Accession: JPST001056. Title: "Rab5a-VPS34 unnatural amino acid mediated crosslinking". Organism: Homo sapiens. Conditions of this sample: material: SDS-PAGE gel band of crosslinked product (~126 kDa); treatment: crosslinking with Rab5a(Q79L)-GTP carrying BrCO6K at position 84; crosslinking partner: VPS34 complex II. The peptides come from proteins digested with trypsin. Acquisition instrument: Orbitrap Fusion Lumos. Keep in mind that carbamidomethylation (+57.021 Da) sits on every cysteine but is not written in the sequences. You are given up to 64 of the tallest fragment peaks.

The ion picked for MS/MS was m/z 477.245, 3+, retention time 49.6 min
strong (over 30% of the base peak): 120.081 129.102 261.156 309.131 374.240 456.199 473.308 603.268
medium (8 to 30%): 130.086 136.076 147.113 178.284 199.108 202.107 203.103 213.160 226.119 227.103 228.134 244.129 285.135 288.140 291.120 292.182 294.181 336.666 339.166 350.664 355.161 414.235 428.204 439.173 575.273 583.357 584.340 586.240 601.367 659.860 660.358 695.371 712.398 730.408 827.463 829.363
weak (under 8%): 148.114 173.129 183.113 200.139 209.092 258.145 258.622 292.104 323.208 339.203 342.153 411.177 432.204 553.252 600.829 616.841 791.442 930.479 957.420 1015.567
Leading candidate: NGHFFPEQVLNK
Match probability: 99%
Formula: C66H96N18O18
Intensity explained: 75%
Bonds covered: 9 of 11
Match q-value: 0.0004
Protein's organism: Homo sapiens
Observed mass: 1428.713 Da
Residues whose order the peaks leave open: N1-H3
Assigned peaks:
- b5, 603.27
- b4, 456.20
- y2, 261.16
- imm(F), 120.08
- y1-H2O, 129.10
- b3, 309.13
- y3, 374.24
- y4, 473.31
- y1, 147.11
- a5, 575.27
- y5-NH3, 584.34
- y5, 601.37
- PE internal, 227.10
- QV internal, 228.13
- y2-NH3, 244.13
- y1-NH3, 130.09
- PEQ internal, 355.16
- b5-NH3, 586.24
- y6, 730.41
- PE-CO internal, 199.11
- b4-NH3, 439.17
- b7, 829.36
- a4, 428.20
- b6^2+, 350.66
- b3-H2O, 291.12
- y7^2+, 414.24
- y6-H2O, 712.40
- HF internal, 285.14
- VL internal, 213.16
- y7, 827.46
- b6-NH3^2+, 342.15
- QV-CO internal, 200.14
- b3-NH3, 292.10
- PE-H2O internal, 209.09
- HFF internal, 432.20
- b8, 957.42